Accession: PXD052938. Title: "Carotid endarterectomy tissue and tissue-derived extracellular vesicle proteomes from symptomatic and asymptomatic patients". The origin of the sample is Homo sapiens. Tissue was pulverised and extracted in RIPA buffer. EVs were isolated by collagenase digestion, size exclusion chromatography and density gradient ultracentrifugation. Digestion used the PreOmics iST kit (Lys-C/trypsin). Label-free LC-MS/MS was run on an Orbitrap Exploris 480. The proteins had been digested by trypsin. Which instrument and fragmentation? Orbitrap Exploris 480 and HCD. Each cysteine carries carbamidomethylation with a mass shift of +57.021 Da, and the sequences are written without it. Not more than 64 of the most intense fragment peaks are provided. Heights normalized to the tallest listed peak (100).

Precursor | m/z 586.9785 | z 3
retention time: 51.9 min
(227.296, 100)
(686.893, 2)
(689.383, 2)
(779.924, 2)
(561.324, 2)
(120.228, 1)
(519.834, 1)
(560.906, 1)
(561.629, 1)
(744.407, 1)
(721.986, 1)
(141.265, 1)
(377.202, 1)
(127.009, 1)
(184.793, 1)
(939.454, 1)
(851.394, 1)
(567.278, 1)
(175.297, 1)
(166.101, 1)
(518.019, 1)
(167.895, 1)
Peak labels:
y3 377.202
y5 561.324
y6 689.383
y12^2 686.893
y13^2 744.407
y14^2 779.924
b9-H2O 939.454
Call: EAADTERLALQALTEK (90%)
Monoisotopic mass: 1757.9159 Da; Matched intensity: 9%; Cleavages seen: 6 of 15; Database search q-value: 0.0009; Organism: Homo sapiens